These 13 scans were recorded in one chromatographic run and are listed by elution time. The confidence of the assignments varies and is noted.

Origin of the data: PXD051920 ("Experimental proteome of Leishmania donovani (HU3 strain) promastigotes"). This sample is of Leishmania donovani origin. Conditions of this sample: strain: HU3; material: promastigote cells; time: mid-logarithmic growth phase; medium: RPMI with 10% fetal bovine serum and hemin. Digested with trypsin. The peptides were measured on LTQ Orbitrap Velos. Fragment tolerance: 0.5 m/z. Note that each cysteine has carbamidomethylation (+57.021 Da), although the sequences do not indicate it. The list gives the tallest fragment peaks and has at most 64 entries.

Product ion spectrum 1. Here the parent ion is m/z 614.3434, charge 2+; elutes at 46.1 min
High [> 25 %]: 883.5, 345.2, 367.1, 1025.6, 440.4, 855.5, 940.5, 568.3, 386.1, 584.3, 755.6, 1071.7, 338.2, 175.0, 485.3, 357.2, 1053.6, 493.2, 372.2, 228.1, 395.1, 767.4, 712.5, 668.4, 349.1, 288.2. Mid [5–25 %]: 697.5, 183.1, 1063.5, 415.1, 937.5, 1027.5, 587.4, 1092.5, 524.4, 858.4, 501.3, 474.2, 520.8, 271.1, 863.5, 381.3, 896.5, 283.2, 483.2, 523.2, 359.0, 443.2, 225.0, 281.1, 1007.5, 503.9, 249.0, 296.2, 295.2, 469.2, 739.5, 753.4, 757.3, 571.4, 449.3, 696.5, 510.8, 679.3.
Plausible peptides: unknown

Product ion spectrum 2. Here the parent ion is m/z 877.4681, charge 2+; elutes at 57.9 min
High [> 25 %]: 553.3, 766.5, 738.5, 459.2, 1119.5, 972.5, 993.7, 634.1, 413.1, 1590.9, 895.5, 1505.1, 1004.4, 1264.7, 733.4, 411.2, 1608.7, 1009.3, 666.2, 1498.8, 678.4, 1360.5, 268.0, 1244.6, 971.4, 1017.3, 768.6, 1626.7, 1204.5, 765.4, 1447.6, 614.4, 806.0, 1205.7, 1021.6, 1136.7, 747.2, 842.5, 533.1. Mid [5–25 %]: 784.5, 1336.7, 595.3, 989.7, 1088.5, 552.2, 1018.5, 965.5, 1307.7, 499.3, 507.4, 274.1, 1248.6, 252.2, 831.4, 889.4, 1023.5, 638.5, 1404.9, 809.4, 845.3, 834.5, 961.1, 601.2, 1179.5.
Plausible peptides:
#1 RVPAELVQQNEANASK [high, 90%]
Modified residues: none | Theoretical neutral mass: 1752.9119 Da | Intensity explained: 19% | Taxon: Leishmania donovani | Order not shown by the fragments: R1-V2, P3-E5, N10-E11, A12-K16
Annotation:
- b5, 553.3
- y6-H2O or y11^2, 601.2
- a6, 638.5
- b6 or y12^2, 666.2
- y7, 733.4
- b7, 765.4
- y9, 989.7
- b9, 1021.6
- y10, 1088.5
- b11, 1264.7
- a12, 1307.7
- y14, 1498.8

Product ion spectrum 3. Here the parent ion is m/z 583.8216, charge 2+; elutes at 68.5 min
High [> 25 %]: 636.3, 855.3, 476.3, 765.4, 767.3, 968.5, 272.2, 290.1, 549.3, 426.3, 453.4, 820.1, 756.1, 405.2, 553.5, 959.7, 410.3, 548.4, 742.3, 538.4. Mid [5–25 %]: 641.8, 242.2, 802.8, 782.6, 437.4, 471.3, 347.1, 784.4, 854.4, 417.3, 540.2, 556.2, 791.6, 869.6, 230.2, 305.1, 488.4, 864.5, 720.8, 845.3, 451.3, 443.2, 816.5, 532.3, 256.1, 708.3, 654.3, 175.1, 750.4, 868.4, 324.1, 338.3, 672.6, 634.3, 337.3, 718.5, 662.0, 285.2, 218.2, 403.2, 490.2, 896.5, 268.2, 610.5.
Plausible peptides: none found

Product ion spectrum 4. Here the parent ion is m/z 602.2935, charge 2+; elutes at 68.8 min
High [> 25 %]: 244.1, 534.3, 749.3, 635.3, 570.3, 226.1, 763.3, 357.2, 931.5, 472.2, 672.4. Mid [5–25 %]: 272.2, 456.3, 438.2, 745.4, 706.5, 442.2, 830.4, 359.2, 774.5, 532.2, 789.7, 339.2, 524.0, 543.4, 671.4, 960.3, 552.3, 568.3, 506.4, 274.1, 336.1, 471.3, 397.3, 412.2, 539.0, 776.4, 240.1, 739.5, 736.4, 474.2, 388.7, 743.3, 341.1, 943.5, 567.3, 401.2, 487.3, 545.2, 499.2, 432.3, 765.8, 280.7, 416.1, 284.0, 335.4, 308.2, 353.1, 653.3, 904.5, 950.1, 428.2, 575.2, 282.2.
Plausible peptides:
#1 EMLSAEAAEPR [high, 90%]
Modified residues: none | Theoretical neutral mass: 1202.5601 Da | Intensity explained: 15% | Order not shown by the fragments: E1-M2, P10-R11
Annotation:
- y2, 272.2
- y3, 401.2
- y4, 472.2
- b5, 532.2
- y5, 543.4
- y6, 672.4
- y7, 743.3
- y8, 830.4
- a9, 904.5
- y9, 943.5

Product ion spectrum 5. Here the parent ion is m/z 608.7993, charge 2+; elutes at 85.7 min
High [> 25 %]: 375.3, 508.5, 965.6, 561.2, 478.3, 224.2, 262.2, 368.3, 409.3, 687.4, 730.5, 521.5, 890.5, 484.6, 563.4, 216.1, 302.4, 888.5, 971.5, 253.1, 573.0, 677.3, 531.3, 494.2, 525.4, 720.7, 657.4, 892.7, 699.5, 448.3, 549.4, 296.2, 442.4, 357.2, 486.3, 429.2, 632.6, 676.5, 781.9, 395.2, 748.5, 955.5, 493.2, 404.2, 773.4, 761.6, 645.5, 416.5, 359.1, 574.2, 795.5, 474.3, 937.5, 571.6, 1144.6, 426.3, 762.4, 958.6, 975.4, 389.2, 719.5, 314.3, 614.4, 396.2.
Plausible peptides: unknown

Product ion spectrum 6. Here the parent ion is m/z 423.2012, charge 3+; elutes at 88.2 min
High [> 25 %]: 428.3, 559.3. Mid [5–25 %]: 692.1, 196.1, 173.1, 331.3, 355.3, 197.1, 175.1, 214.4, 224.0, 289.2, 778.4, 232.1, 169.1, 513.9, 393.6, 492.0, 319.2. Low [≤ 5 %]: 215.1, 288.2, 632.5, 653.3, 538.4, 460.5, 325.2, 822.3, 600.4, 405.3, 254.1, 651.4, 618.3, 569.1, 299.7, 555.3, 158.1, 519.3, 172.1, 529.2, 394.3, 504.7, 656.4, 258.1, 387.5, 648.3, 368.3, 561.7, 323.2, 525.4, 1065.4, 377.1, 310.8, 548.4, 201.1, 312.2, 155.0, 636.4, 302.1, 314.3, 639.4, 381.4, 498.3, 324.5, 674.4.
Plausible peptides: no reliable match

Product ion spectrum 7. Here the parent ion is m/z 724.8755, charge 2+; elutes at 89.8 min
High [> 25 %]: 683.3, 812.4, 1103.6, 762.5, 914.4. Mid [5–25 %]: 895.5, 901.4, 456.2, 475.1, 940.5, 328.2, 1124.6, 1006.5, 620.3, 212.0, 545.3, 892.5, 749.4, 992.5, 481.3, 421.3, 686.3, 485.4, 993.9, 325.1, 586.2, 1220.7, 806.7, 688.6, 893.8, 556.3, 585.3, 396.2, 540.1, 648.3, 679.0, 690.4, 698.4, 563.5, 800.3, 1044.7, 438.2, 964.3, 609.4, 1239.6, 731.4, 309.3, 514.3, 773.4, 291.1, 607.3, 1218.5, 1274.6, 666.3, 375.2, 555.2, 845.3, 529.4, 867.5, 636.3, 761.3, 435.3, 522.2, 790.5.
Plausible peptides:
#1 LTMYQEPTGPGVR [high, 90%]
Modified residues: none | Theoretical neutral mass: 1447.7129 Da | Intensity explained: 32% | Order not shown by the fragments: L1-M3, G9-V12
Annotation:
- b3-H2O, 328.2
- a4, 481.3
- y5, 485.4
- y6, 586.2
- b5-NH3, 620.3
- y7, 683.3
- b6-NH3, 749.4
- y8, 812.4
- y9, 940.5
- y10, 1103.6
- b12, 1274.6

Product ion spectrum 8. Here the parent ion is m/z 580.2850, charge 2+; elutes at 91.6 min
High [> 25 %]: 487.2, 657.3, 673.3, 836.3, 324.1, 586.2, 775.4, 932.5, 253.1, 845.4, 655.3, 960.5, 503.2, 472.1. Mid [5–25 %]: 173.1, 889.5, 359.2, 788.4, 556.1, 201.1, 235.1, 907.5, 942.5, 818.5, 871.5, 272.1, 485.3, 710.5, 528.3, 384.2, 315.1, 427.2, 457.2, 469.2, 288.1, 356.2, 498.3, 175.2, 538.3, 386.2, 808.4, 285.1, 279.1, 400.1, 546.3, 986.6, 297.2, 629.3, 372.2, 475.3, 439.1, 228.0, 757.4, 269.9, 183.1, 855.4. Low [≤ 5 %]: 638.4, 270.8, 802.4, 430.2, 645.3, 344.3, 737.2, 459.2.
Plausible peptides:
#1 TM(+15.99)HAESQALR [moderate, 75%]
Annotation:
- y1, 175.2
- y2, 288.1
- y3, 359.2
- b3, 386.2
- b4-H2O, 439.1
- b4, 457.2
- y4-H2O, 469.2
- y4, 487.2
- b5, 586.2
- a6, 645.3
- b6-H2O, 655.3
- b6, 673.3
- y7-NH3, 757.4
- b8-NH3, 855.4

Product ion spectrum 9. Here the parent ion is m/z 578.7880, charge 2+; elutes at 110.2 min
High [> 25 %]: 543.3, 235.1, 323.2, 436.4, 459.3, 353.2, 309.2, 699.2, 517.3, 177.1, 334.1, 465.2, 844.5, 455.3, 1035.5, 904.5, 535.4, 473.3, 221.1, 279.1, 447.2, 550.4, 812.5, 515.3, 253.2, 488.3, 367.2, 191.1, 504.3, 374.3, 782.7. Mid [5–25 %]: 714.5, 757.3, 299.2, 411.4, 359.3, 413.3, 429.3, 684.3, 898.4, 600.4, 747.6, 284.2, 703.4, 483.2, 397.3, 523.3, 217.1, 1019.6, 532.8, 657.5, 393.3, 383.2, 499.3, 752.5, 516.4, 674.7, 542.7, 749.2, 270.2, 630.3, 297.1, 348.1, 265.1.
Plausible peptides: unknown

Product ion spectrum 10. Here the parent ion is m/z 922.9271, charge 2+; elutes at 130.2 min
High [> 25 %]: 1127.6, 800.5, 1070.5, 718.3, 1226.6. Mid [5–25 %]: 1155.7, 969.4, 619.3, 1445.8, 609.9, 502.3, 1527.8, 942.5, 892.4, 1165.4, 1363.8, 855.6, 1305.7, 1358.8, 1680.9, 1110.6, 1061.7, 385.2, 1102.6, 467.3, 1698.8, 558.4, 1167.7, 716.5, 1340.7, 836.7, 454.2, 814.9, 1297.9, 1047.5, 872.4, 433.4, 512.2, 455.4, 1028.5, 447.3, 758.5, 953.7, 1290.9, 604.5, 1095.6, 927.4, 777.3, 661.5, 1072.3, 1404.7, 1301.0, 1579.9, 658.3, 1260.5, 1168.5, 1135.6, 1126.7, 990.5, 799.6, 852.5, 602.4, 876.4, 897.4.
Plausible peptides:
#1 VAMVSMVGTDGDGSDYIK [high, 90%]
Modified residues: none | Theoretical neutral mass: 1843.8332 Da | Intensity explained: 28% | Order not shown by the fragments: V1-M6, D10-I17
Annotation:
- b6, 619.3
- b7, 718.3
- b9, 876.4
- y9, 969.4
- y10, 1070.5
- y11, 1127.6
- y12, 1226.6
- y13-NH3, 1340.7
- b15-H2O, 1404.7
- b17-H2O, 1680.9
- b17, 1698.8

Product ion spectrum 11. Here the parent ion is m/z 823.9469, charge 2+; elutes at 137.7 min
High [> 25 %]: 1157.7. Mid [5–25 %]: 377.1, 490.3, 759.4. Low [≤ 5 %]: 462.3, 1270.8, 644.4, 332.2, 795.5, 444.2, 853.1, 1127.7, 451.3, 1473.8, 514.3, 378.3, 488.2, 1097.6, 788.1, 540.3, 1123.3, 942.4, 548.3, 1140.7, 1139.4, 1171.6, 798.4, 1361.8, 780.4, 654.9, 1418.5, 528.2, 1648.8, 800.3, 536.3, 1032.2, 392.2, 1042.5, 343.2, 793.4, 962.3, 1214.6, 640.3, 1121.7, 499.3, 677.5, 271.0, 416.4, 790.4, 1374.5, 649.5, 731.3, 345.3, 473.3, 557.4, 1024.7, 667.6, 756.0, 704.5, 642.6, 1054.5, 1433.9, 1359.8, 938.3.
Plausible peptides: no confident match

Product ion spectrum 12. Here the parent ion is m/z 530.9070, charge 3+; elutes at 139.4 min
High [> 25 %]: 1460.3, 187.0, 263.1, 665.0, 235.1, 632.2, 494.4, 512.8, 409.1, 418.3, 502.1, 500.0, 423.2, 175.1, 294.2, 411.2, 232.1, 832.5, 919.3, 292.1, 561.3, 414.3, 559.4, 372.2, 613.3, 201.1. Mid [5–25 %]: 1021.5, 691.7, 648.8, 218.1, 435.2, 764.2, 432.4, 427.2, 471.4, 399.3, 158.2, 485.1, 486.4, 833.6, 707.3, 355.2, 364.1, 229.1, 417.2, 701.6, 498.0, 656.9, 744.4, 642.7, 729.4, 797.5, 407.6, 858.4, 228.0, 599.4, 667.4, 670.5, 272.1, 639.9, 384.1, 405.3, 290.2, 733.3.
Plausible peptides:
#1 MMCFYEGLQFHK [high, 85%]
Modified residues: only the fixed ones | Theoretical neutral mass: 1589.6829 Da | Intensity explained: 23% | Taxon: Leishmania donovani | Order not shown by the fragments: Q9-K12
Annotation:
- a2, 235.1
- b2, 263.1
- b3-H2O, 405.3
- y3-NH3, 414.3
- b3, 423.2
- y4, 559.4
- y10^2, 665.0
- y6, 729.4
- b5, 733.3
- y7, 858.4
- b7, 919.3
- y8, 1021.5

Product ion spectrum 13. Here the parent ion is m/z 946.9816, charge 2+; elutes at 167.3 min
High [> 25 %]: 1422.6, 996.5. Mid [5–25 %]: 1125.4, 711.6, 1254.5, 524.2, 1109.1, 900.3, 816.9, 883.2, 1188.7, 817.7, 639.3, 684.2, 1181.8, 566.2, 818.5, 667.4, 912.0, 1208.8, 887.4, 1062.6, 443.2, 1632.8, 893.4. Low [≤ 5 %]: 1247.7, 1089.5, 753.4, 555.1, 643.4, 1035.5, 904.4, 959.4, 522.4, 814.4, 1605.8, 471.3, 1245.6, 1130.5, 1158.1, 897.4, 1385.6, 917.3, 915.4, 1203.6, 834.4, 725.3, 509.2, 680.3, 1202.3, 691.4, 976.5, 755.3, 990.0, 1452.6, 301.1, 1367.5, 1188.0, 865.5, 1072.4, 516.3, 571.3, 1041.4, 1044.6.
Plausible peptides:
#1 IFPIPAEEPFIDAYDR [high, 90%]
Modified residues: none | Theoretical neutral mass: 1891.9356 Da | Intensity explained: 45% | Order not shown by the fragments: I1-F2, P3-I4, P5-A6, P9-D12, A13-R16
Annotation:
- a4, 443.2
- b4, 471.3
- y4, 524.2
- y12^2, 711.6
- y14^2, 816.9
- b8, 897.4
- b9-H2O, 976.5
- y8, 996.5
- y9, 1125.4
- y10, 1254.5
- y12, 1422.6
- y14, 1632.8